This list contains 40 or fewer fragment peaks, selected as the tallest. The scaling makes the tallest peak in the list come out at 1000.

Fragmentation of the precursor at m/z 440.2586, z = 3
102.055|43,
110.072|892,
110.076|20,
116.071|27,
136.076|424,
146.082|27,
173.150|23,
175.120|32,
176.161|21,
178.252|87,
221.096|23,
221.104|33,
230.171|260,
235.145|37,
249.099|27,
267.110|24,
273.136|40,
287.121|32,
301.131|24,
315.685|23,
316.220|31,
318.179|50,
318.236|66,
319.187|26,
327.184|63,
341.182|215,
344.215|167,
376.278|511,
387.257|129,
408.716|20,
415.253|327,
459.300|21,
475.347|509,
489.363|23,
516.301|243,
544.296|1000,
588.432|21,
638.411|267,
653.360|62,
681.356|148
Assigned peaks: 376.278 is y1 +K[TMT6plex], 475.347 is y2 +V, 638.411 is y3 +Y, 344.215 is b1 +[TMT6plex]-N, 415.253 is b2 +A, 544.296 is b3 +Q[Deamidated], 681.356 is b4 +H, 341.182 is b4++, 316.220 is a1, 387.257 is a2, 516.301 is a3, 653.360 is a4, 267.110 is internal Q[Deamidated]H, 273.136 is internal HY-CO, 301.131 is internal HY, 110.072 is imm(H), 136.076 is imm(Y), 230.171 is whole tag
Interpretation: [TMT6plex]-NAQ[Deamidated]HYVK[TMT6plex]
P(correct): 99%
Modifications: a TMT 6/10/11-plex tag on the N-terminus, deamidation on Q3 and a TMT 6/10/11-plex tag on K7 | Molecular formula: C54[13C]8H97N13[15N]2O16 | Precursor mass error: +7.0 ppm | Share of listed intensity explained: 88% | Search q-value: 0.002 | Protein's organism: Desulfitobacterium hafniense | Measured neutral mass: 1317.754 Da | Order taken from the database: none

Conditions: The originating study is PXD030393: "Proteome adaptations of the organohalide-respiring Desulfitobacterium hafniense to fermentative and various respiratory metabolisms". organism=Desulfitobacterium hafniense DCB-2. Recorded for this sample: strain: DCB-2; material: cells; extract: OFF-Gel peptide fraction; fraction: 09. The protease here was trypsin. The instrument was Orbitrap Fusion Lumos, and the fragmentation method was HCD.